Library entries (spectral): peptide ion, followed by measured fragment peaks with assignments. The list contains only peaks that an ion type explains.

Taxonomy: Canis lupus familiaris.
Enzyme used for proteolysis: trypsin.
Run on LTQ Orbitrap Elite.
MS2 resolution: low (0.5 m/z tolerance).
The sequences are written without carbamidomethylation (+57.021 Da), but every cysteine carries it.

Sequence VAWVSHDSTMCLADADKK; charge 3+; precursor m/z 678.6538
(257.2, 0.05) y2-18
(258.2, 0.13) y2-17
(275.2, 0.23) y2
(357.2, 0.18) b3
(461.3, 0.13) y4
(576.4, 0.15) y5
(611.4, 0.05) y11-18^2
(622.3, 1.00) y16^3
(645.9, 0.27) y17^3
(647.4, 0.25) y6
(648.5, 0.11) y6 13C
(746.5, 0.12) y13^2
(760.6, 0.11) y7
(790.1, 1.00) y14^2
(839.7, 0.76) y15^2
(920.6, 0.15) y8
(921.6, 0.07) y8 13C
(932.5, 0.96) y16^2
(965.5, 0.16) b9-18
(967.9, 0.19) y17^2
(983.5, 0.19) b9
(1051.6, 0.06) y9
(1096.6, 0.06) b10-18
(1152.7, 0.05) y10
(1387.7, 0.05) b12
Certainty: 99%